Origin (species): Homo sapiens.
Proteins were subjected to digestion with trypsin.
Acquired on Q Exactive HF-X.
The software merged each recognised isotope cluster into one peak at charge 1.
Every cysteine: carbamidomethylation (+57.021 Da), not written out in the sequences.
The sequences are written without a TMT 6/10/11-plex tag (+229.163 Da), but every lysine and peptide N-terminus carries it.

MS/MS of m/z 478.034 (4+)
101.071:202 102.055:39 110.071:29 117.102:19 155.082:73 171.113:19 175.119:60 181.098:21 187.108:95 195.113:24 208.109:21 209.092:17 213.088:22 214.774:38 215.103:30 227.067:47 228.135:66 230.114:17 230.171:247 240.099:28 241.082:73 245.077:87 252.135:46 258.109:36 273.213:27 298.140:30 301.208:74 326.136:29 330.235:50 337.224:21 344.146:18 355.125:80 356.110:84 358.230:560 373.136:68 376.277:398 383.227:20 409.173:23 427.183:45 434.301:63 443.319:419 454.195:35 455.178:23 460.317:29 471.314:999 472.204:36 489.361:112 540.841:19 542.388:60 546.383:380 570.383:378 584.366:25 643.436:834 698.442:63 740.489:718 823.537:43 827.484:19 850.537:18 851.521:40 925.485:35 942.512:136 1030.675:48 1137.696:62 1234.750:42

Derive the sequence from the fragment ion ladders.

Precursor (4+) at m/z 478.034: neutral mass 1908.107 Da.

y ladder from the C-terminus, baseline water + proton = 19.018:
y1 376.277: +357.259 = K(+229.16)
y2 489.361: +113.084 = L/I
y3 546.383: +57.022 = G
y4 643.436: +97.053 = P
y5 740.489: +97.053 = P
Intact peptide (MH+) less the final y ion: 1168.63 = a gap, not read here

Reading from the N-terminal end, the b series starts at a proton (1.007):
b1 301.208: +300.201 = A with the terminal +229.16
b2 358.230: +57.022 = G
b3 471.314: +113.084 = L/I
b4 570.383: +99.069 = V
b5 698.442: +128.059 = Q
b6 827.484: +129.042 = E
b7 942.512: +115.028 = D

Between the cleavages of b 942.512 and y 740.489, by the precursor mass: 227.12 = maybe A + R, or L/I + N, or Q + V; order not shown

These steps get as far as AGLVQED[227.12 Da]PPGLK, leaving the gaps open. L = Leu or Ile.

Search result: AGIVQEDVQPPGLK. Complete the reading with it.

Gap 227.12 -> VQ (227.127)
The peptide's calculated mass is 1908.109 Da.

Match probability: 99%
Matched peaks:
471.314 → b3
643.436 → y4
740.489 → y5
358.230 → b2
443.319 → a3
376.277 → y1
546.383 → y3
570.383 → b4
230.171 → cleaved tag
101.071 → imm(Q)
942.512 → b7
489.361 → y2
187.108 → internal DV-28
245.077 → internal ED
355.125 → internal QED-18
301.208 → b1
155.082 → internal PG
373.136 → internal QED
228.135 → internal VQ
698.442 → b5
542.388 → a4
330.235 → a2
227.067 → internal ED-18
252.135 → internal PPG
851.521 → y6-17
102.055 → imm(E)
472.204 → internal VQED
258.109 → internal QE
925.485 → b7-17
215.103 → internal DV
326.136 → internal EDV-18
240.099 → internal QE-18
273.213 → a1
195.113 → internal PP
171.113 → internal GI
827.484 → b6
344.146 → internal EDV
230.114 → internal QE-28